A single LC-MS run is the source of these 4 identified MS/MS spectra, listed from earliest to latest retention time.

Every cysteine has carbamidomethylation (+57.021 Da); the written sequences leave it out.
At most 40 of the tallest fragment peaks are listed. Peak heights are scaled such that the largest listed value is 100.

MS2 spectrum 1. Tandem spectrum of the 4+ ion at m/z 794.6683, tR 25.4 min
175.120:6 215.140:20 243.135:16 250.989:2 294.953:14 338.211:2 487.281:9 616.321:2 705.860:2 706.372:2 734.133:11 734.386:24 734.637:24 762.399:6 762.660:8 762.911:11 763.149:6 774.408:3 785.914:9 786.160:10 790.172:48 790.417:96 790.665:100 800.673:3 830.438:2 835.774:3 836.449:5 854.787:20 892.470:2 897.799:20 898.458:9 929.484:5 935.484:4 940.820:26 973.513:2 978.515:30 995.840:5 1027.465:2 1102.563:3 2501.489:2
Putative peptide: ELLEEGKGVIRGNKEYEEEKRQEKER
How sure: high, 90%
Peak identities:
ion	m/z
y1	175.120
y7++	487.281
y9++	616.321
y20+++	835.774
y21+++	854.787
y22+++	897.799
y23+++	940.820
y23++++	705.860
y24+++	978.515
y24++++	734.133
b2	243.135
y17-NH3++	1102.563
b3-H2O	338.211
a2	215.140
parent-H2O++++	790.172
parent-NH3++++	790.417
y24++++ iso1	734.386
y24++++ iso2	734.637
parent-NH3++++ iso1	790.665

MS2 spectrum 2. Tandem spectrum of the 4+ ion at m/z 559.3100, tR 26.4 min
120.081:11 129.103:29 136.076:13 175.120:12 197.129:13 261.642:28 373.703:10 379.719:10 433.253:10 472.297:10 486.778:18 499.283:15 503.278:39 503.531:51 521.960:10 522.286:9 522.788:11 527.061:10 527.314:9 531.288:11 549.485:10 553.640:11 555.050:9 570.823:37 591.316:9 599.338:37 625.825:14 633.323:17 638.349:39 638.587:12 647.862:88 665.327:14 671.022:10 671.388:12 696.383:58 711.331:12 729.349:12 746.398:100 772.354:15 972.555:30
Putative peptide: [-17.0265]-QLPPGRGGPPPGPAPDEKIKSR
How sure: high, 90%
Peak identities:
ion	m/z
y1	175.120
y8	972.555
y8++	486.778
y10++	570.823
y11++	599.338
y12++	647.862
y13++	696.383
y19+++	638.349
y20++++	503.278
b8	746.398
b8++	373.703
a2	197.129
parent-NH3++++	555.050
y20++++ iso1	503.531

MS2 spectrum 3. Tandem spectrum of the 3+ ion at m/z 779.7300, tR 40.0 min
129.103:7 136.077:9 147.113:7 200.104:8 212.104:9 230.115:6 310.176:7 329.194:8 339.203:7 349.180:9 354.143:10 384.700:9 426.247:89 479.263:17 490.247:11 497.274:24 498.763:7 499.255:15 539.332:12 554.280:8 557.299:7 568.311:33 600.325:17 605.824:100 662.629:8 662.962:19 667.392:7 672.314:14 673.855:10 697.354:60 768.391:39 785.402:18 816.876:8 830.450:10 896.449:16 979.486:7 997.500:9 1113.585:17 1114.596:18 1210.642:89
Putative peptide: [+42.0106]-LGQSAAEAQTQPPWYQLPPGR
How sure: high, 90%
Peak identities:
ion	m/z
y3	329.194
y4	426.247
y5	539.332
y6	667.392
y7	830.450
y9	1113.585
y9++	557.299
y10	1210.642
y10++	605.824
b5	499.255
internal AQ	200.104
internal QT-H2O	212.104
internal QT	230.115
internal QLP	339.203
internal PPWYQ	672.314
internal PPWYQL	785.402
Y immonium	136.077
y9 iso1	1114.596

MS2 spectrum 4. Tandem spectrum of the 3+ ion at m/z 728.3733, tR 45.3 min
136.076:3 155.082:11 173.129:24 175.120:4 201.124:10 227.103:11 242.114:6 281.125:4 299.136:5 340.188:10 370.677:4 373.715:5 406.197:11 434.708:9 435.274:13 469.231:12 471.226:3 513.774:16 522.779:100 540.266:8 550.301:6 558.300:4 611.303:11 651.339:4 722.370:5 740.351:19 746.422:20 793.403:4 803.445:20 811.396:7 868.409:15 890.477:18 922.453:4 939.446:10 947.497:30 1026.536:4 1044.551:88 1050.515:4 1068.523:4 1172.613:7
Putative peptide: SLPELEAAEAGAPGSGPVDLFR
How sure: very high, 99%
Peak identities:
ion	m/z
y1	175.120
y3	435.274
y4	550.301
y6	746.422
y6++	373.715
y7	803.445
y8	890.477
y9	947.497
y10	1044.551
y10++	522.779
y11++	558.300
y12	1172.613
y15++	722.370
b2	201.124
b11	1068.523
y10-H2O	1026.536
y10-H2O++	513.774
b6-H2O	651.339
b9-H2O	922.453
b11-H2O	1050.515
a2	173.129
internal PG	155.082
internal PE	227.103
internal PGS	242.114
internal PGSG	299.136
internal LPE	340.188
internal PELE	469.231
internal PELEA	540.266
internal PELEAA	611.303

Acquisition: The sample analysed here came from Homo sapiens. Spectra were acquired by HCD fragmentation.